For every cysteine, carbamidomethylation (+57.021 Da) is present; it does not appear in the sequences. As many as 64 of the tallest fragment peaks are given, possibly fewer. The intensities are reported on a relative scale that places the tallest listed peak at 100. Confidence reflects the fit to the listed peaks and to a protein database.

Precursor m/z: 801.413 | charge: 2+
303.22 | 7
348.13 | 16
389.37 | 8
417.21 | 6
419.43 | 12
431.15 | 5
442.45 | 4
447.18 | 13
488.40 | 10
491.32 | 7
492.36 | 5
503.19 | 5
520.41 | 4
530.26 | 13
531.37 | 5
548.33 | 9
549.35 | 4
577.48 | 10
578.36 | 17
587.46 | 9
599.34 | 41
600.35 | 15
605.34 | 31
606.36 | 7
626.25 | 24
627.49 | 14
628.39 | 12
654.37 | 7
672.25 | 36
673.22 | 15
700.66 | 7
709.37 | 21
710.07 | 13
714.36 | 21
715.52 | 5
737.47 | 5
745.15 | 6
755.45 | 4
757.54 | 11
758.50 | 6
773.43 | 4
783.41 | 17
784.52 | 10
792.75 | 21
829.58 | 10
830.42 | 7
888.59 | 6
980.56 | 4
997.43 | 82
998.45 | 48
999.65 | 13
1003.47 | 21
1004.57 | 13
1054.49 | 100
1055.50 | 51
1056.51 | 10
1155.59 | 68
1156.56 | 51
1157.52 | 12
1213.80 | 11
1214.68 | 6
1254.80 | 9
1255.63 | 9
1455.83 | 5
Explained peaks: 389.37 -> y3 +NQK, 599.34 -> y5 +PI, 714.36 -> y6 +D, 829.58 -> y7 +D, 997.43 -> y9 +PA, 1054.49 -> y10 +G, 1155.59 -> y11 +T, 578.36 -> y11²⁺, 1254.80 -> y12 +V, 709.37 -> y13²⁺ +Y, 745.15 -> y14²⁺ +A, 348.13 -> b3 +IAY, 447.18 -> b4 +V, 548.33 -> b5 +T, 605.34 -> b6 +G, 773.43 -> b8 +PA, 888.59 -> b9 +D, 1003.47 -> b10 +D, 1455.83 -> b14, 980.56 -> y9-NH3, 530.26 -> b5-H2O, 755.45 -> b8-H2O, 520.41 -> a5, 531.37 -> b5-H2O isotope, 549.35 -> b5 isotope, 600.35 -> y5 isotope, 606.36 -> b6 isotope, 715.52 -> y6 isotope, 830.42 -> y7 isotope, 998.45 -> y9 isotope, 1004.57 -> b10 isotope, 1055.50 -> y10 isotope, 1156.56 -> y11 isotope, 1255.63 -> y12 isotope
Interpretation: IAYVTGPADDPINQK
ID confidence: 99%
Alternatives: none in contention
PTMs: none
Intensity explained: 69%
Cleavages seen: 11 of 14
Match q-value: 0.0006
Protein: Catabolite control protein A (HNR31_000587, A0A7W0BXQ5)
Measured neutral mass: 1600.811 Da
Order not fixed by the main ion series: P7-A8, P11-I12, N13-Q14

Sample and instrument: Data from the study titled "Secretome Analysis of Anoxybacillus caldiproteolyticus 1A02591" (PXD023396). The sample originates from Thermaerobacillus caldiproteolyticus. Sample details: strain: 1A02591; material: culture supernatant (secretome); medium: casein medium (0.3% casein, 0.2% yeast extract, artificial seawater, pH 7.5); time: 12 h growth at 55°C; extract: TCA/acetone precipitated proteins, trypsin digest; genome: JAEILW000000000. Cleavage enzyme: trypsin. How were the spectra acquired? On LTQ Orbitrap Elite, using CID. Low-resolution MS/MS; allow 0.5 m/z on fragment masses.